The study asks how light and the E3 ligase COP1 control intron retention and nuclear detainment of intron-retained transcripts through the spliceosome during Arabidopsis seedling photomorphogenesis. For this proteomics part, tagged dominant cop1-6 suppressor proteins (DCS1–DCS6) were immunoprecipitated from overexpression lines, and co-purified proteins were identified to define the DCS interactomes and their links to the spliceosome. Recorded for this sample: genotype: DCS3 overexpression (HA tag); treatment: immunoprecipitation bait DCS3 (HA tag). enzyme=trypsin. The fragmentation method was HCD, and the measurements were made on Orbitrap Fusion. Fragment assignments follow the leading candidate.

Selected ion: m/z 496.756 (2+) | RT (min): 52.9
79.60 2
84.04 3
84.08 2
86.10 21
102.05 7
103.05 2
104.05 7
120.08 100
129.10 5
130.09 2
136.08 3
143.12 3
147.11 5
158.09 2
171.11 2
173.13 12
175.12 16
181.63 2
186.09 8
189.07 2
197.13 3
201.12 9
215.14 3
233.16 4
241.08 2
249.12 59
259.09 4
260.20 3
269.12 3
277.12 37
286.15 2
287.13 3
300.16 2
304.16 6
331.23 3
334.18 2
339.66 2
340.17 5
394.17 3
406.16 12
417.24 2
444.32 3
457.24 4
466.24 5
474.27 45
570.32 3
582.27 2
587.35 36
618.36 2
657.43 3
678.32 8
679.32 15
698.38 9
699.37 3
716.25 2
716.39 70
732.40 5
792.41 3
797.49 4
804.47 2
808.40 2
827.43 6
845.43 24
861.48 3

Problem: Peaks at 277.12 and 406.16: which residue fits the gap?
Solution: The peaks are 129.04 apart, matching glutamate (E) with residue mass 129.04.

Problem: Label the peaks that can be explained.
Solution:
* 175.12 = y(1)
* 304.16 = y(2)
* 417.24 = y(3)
* 474.27 = y(4)
* 587.35 = y(5)
* 716.39 = y(6)
* 845.43 = y(7)
* 277.12 = b(2)
* 406.16 = b(3)
* 158.09 = y(1)-NH3
* 286.15 = y(2)-H2O
* 287.13 = y(2)-NH3
* 457.24 = y(4)-NH3
* 570.32 = y(5)-NH3
* 698.38 = y(6)-H2O
* 699.37 = y(6)-NH3
* 827.43 = y(7)-H2O
* 249.12 = a(2)
* 143.12 = IG-CO internal
* 171.11 = IG internal
* 241.08 = EE-H2O internal
* 259.09 = EE internal
* 300.16 = EIG internal
* 84.04 = imm. E-H2O
* 86.10 = imm. L/I
* 102.05 = imm. E
* 120.08 = imm. F

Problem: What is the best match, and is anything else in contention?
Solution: FEEIGLER, 99%

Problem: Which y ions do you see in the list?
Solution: y1, y2, y3, y4, y5, y6 and y7.

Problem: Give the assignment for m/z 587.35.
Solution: m/z 587.35 represents y(5), namely the last 5 residues (IGLER), charge 1+.

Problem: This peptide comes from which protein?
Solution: Sucrose synthase 1 (SUS1, P49040), residues 233 to 240 (shared; other genes: 4).